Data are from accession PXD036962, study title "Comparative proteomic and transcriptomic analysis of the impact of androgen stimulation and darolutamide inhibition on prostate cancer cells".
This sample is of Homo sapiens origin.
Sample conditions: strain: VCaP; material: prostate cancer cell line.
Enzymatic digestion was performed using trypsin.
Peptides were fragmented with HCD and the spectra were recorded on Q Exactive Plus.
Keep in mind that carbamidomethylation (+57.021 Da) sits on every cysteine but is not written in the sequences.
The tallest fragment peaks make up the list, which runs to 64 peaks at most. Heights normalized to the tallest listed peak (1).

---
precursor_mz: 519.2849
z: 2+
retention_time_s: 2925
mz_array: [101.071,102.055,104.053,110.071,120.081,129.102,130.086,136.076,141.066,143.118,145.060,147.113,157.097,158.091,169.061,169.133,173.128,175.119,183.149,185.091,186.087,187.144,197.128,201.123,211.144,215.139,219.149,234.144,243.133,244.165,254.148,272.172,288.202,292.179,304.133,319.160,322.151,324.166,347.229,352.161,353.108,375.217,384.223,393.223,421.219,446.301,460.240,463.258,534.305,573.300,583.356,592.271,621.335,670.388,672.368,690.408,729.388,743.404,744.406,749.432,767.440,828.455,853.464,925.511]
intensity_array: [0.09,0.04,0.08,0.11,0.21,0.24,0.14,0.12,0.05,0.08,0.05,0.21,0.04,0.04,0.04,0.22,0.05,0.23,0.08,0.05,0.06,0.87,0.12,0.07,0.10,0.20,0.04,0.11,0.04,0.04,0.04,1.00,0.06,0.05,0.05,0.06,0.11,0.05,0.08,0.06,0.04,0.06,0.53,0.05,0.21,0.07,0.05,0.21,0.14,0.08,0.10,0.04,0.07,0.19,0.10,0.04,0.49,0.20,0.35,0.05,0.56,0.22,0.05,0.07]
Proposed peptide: [Formyl]-EIPSHVLSK 0.85
Modified residues: formylation on the N-terminus
Elemental formula: C46H76N12O15
Calculated monoisotopic mass: 1036.5553 Da
Precursor error: -0.1 ppm
Share of listed intensity explained: 36%
Backbone bonds with an ion: 7 of 8
Neutral mass: 1036.555 Da
Residues the ladder does not order: E1-I2
What each peak is: 767.440 y7; 384.223 y7(2+); 129.102 y1-H2O; 147.113 y1; 421.219 internal PSHV; 215.139 y4-NH3(2+); 670.388 y6; 534.305 internal PSHVL; 130.086 y1-NH3; 322.151 internal PSH; 110.071 imm. H; 234.144 y2; 583.356 y5; 347.229 y3; 446.301 y4; 621.335 internal PSHVLS; 375.217 y7-H2O(2+); 749.432 y7-H2O; 292.179 y5(2+); 324.166 internal SHV; 243.133 a2; 102.055 imm. E; 592.271 b5